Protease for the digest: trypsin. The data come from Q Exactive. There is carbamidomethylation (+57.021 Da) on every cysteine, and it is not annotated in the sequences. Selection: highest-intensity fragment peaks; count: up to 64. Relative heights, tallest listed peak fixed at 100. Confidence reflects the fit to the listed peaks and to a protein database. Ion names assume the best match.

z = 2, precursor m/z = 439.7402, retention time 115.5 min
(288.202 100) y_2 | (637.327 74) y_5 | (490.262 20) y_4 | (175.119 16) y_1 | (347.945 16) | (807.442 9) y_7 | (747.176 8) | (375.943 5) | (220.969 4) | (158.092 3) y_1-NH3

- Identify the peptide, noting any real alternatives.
  AGIFSDLR
Assignment confidence: 0.99
Runners-up: nothing close

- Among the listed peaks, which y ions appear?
  y1, y2, y4, y5 and y7.